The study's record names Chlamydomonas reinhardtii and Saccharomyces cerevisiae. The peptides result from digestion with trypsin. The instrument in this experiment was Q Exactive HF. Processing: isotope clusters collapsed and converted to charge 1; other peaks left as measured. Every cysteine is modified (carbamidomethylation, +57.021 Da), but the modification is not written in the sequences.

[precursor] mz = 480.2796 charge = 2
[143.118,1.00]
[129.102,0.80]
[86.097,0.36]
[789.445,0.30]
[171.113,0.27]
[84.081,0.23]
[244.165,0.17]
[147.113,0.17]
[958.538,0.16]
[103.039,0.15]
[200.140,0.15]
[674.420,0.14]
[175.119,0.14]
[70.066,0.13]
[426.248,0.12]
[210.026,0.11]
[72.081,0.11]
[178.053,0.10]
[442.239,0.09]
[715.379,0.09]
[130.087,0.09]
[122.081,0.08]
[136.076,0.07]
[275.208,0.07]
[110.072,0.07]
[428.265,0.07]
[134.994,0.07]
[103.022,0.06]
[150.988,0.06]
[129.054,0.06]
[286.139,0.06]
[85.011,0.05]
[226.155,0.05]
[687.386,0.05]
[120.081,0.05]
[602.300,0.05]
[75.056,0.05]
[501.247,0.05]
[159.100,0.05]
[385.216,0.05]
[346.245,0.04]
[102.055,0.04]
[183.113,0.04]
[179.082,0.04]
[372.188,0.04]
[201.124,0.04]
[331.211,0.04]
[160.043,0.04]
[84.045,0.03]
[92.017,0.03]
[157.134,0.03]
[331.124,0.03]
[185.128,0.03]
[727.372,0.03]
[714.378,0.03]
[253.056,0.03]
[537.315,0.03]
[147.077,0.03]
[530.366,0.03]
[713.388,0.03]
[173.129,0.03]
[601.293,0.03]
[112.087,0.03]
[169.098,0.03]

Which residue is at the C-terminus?
It is lysine (K).

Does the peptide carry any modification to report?
Nope.

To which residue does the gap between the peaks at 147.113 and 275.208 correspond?
The residue mass of lysine (K) is 128.095, which matches the gap of 128.095.

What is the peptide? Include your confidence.
1. GIDGSALAKK (0.99)

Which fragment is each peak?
{"a(2)": 143.12, "y(1)-H2O": 129.10, "imm L/I": 86.10, "y(8)": 789.45, "b(2)": 171.11, "imm K-NH3": 84.08, "y(1)": 147.11, "y(7)": 674.42, "y(1)-NH3": 130.09, "y(2)": 275.21, "b(3)": 286.14, "y(3)": 346.25, "internal-DGSA": 331.12, "y(5)": 530.37}

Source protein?
Alanine--tRNA ligase, mitochondrial (ALA1, P40825, Saccharomyces cerevisiae), residues 931 to 940.